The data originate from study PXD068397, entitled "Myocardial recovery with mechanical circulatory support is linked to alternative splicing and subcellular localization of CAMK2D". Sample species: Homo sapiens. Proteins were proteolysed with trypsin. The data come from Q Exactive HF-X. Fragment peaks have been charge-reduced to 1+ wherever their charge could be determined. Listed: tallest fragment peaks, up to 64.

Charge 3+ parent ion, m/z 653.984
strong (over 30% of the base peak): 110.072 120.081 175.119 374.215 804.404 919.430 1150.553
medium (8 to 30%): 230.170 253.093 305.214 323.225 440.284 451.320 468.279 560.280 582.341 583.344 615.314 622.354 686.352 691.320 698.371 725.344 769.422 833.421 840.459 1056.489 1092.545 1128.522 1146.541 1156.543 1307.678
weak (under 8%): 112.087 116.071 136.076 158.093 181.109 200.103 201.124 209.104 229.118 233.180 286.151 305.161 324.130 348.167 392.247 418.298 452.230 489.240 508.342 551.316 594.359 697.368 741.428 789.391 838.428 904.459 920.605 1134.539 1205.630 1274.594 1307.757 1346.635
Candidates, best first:
1) [TMTpro]-YM[Oxidation]AFAHDLMADAQR (99%)
Mods: a TMTpro tag on the N-terminus and oxidation on M2 | Calculated mass: 1958.9303 Da | Intensity explained: 72% | Backbone bonds with an ion: 12 of 13 | Source protein: Arylsulfatase A (ARSA, P15289) | Protein positions: 201-214 | Protein's organism: Homo sapiens | Order not shown by the fragments: A12-Q13
Explained peaks: y1+ at 175.119; y3+ at 374.215; y4+ at 489.240; y5+ at 560.280; y6+ at 691.320; y7+ at 804.404; y8+ at 919.430; y9+ at 1056.489; y11+ at 1274.594; b1+ at 468.279; b2+ at 615.314; b3+ at 686.352; b4+ at 833.421; b5+ at 904.459; b7+ at 1156.543; y1-NH3+ at 158.093; y2-NH3+ at 286.151; b2-CH4SO+ at 551.316; b3-CH4SO+ at 622.354; b4-CH4SO+ at 769.422; b5-CH4SO+ at 840.459; b7-CH4SO+ at 1092.545; b8-CH4SO+ at 1205.630; a1+ at 440.284; int(AH-CO) at 181.109; int(AQ) at 200.103; int(DL-CO) at 201.124; int(AH) at 209.104; int(DL) at 229.118; int(HD) at 253.093; int(AHD) at 324.130; immonium H at 110.072; immonium R-NH3 at 112.087; immonium F at 120.081; immonium Y at 136.076; tag ion at 305.214